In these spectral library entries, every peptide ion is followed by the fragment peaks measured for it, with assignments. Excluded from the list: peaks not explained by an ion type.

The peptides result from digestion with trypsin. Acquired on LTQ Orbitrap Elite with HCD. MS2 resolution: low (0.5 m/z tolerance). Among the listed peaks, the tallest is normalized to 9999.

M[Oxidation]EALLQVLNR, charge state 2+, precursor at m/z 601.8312
	120.1 ... 1682 = a1
	175.1 ... 1319 = y1
	249.1 ... 2158 = a2
	259.1 ... 1864 = b2-H2O
	277.1 ... 6732 = b2
	289.2 ... 2582 = y2
	330.2 ... 817 = b3-H2O
	348.2 ... 9685 = b3
	402.2 ... 4256 = y3
	433.3 ... 1086 = a4
	461.2 ... 3097 = b4
	462.2 ... 882 = b4 13C
	483.3 ... 703 = y4-H2O
	501.3 ... 4018 = y4
	502.3 ... 1046 = y4 13C
	611.4 ... 730 = y5-H2O
	612.4 ... 1254 = y5-NH3
	629.4 ... 8209 = y5
	630.5 ... 2170 = y5 13C
	702.4 ... 991 = b6
	725.4 ... 781 = y6-NH3
	742.5 ... 9999 = y6
	743.5 ... 3960 = y6 13C
	801.5 ... 778 = b7
	855.6 ... 7926 = y7
	856.7 ... 3340 = y7 13C
	926.6 ... 7345 = y8
	927.6 ... 2673 = y8 13C
	1055.7 ... 755 = y9
Certainty: very strong

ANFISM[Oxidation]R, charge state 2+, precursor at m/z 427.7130
	120.1 ... 3076 = imm(F)
	158.2 ... 1067 = a2 or y1-NH3
	169.1 ... 2863 = b2-NH3
	175.1 ... 1313 = y1
	186.1 ... 6982 = b2
	315.3 ... 319 = b3-H2O
	316.2 ... 689 = b3-NH3
	322.2 ... 485 = y2
	333.2 ... 1747 = b3
	409.2 ... 9999 = y3
	410.2 ... 1846 = y3 13C
	522.3 ... 4958 = y4
	523.3 ... 1125 = y4 13C
	669.4 ... 3776 = y5
	670.3 ... 1352 = y5 13C
Certainty: very strong

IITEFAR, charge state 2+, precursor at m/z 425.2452
	120.1 ... 679 = imm(F)
	158.1 ... 230 = y1-NH3
	175.2 ... 966 = y1
	199.2 ... 5869 = a2
	227.2 ... 1128 = b2
	229.2 ... 389 = y2-NH3
	246.2 ... 298 = y2
	376.2 ... 662 = y3-NH3
	377.3 ... 156 = y3-NH3 13C
	393.3 ... 1337 = y3
	394.3 ... 210 = y3 13C
	522.3 ... 1045 = y4
	523.3 ... 228 = y4 13C
	604.3 ... 308 = b5
	606.3 ... 319 = y5-NH3
	623.4 ... 9999 = y5
	624.3 ... 3344 = y5 13C
	718.5 ... 423 = y6-H2O
	736.4 ... 1650 = y6
	737.4 ... 629 = y6 13C
Certainty: very strong